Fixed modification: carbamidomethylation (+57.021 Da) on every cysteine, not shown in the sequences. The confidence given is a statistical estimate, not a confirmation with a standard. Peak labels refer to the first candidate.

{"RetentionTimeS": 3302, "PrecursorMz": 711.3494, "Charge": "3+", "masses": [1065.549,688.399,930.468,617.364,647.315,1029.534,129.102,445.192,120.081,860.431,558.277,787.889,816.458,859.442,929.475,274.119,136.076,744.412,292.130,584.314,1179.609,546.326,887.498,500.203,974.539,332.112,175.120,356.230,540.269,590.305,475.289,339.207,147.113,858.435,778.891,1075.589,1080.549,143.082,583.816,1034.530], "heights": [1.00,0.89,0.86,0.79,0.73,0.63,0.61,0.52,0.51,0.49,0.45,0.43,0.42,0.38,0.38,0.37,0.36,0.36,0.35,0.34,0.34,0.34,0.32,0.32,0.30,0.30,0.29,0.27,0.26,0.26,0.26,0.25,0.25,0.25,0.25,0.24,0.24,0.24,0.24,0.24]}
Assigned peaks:
ion	m/z
y1-H2O	129.10
y1	147.11
int. SED	332.11
b4	445.19
y5	475.29
int. PSDAE	500.20
b5-H2O	540.27
y6	546.33
b5	558.28
y7	617.36
y8	688.40
y17-H2O^2	778.89
y17^2	787.89
y9	816.46
y10	887.50
y11	974.54
Sequence: LSEDLPSDAETSAQAAAGASLK [0.99]
Elemental formula: C88H146N24O37; Calculated monoisotopic mass: 2131.0281 Da; Precursor mass error: -0.8 ppm; Explained intensity: 41%; Cleavages seen: 10 of 21; Order not fixed by the main ion series: L1-D4, P6-T11, G18-L21

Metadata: The sample was sourced from Rattus norvegicus. The sample: material: decellularized polycaprolactone fiber reinforced biotube. Protease: trypsin. Which instrument and fragmentation? Orbitrap Fusion and HCD.